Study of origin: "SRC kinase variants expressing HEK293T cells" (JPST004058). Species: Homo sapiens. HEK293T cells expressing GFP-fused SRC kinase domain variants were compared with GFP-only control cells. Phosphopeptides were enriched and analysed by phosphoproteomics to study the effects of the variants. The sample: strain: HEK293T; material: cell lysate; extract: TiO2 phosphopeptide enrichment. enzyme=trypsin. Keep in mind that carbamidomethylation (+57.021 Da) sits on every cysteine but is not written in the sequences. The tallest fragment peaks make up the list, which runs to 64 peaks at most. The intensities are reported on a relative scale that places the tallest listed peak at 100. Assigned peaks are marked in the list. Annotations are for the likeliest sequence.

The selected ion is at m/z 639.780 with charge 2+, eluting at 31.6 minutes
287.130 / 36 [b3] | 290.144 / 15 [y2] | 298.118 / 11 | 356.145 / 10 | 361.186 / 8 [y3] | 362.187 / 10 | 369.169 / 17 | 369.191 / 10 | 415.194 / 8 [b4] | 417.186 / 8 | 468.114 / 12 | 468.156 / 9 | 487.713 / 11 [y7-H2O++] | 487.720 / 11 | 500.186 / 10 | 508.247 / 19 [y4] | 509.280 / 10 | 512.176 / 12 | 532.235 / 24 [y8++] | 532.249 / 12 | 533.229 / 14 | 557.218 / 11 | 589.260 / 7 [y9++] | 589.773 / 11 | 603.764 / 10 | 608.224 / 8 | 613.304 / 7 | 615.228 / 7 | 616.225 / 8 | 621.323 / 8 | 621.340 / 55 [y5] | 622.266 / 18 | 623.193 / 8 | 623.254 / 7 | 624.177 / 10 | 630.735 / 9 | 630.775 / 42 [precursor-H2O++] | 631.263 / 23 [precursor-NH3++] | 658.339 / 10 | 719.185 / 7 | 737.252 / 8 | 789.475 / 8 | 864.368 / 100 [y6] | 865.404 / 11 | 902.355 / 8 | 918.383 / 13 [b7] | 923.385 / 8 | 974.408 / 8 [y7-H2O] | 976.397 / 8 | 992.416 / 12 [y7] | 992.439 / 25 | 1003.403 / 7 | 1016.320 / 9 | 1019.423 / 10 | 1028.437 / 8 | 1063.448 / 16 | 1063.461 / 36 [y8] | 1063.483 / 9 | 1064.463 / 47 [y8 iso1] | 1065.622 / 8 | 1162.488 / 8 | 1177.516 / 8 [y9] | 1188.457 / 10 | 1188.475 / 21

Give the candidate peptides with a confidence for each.
TNAQY(ph)LFADR 0.99

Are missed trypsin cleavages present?
Count: 0.